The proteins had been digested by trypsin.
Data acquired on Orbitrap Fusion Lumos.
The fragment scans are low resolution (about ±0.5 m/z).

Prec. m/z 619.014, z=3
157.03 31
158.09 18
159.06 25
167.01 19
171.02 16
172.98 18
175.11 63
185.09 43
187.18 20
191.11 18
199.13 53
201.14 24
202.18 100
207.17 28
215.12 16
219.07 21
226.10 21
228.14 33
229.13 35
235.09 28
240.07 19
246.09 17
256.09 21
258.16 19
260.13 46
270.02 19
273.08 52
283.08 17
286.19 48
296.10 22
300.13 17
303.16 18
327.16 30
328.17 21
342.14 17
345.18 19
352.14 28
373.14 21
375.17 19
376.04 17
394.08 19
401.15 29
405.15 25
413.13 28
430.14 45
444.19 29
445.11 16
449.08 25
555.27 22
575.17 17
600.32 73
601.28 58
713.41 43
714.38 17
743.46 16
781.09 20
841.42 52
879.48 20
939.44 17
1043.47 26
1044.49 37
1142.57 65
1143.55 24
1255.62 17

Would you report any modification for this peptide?
No modification to report.

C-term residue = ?
Arginine (R).

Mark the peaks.
- b2, 202.18
- y6, 600.32
- y11 or b11, 1142.57
- y1, 175.11
- y8, 841.42
- b3, 273.08
- y4, 430.14
- b2-17, 185.09
- y7 or b7, 713.41
- y1-18, 157.03
- y10, 1043.47
- b3-17, 256.09
- y2-18, 258.16
- b12 or y12, 1255.62

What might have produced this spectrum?
SNAVDLIVSDKIGLPGTR
Confidence: very high, 99%

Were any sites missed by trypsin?
1, namely after K11.

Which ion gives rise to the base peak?
m/z 202.18: b2, the first 2 residues (SN), charge 1+.

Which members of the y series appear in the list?
y1, y4, y6, y8 and y10.